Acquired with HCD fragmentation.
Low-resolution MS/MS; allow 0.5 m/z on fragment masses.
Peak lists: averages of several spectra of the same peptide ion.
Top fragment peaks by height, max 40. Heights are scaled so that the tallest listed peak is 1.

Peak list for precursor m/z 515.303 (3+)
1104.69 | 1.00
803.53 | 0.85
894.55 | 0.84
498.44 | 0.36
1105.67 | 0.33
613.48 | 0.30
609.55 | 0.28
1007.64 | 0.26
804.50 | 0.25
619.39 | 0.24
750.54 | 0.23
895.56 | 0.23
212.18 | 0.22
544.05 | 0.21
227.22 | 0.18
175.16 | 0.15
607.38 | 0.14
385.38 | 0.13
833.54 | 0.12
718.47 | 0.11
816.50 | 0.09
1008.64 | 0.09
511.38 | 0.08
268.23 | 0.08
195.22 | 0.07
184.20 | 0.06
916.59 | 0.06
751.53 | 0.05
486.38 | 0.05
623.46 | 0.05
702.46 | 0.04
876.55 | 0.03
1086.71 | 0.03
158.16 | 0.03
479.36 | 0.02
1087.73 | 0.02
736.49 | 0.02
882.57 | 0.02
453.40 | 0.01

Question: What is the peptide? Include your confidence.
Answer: TKPLPLGSHDIIPR
P(correct): 99%

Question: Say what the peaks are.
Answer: 175.16 [y1]; 385.38 [y3]; 498.44 [y4]; 613.48 [y5]; 750.54 [y6]; 894.55 [y8]; 1007.64 [y9]; 1104.69 [y10]; 609.55 [y11²⁺]; 158.16 [y1-NH3]; 876.55 [y8-H2O]; 1086.71 [y10-H2O]; 544.05 [y10-H2O²⁺]; 212.18 [b2-H2O]; 751.53 [y6 iso1]; 895.56 [y8 iso1]; 1008.64 [y9 iso1]; 1087.73 [y10-H2O iso1]; 1105.67 [y10 iso1]

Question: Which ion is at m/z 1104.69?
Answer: m/z 1104.69 corresponds to y10, i.e. the last 10 residues (PLGSHDIIPR), charge 1+.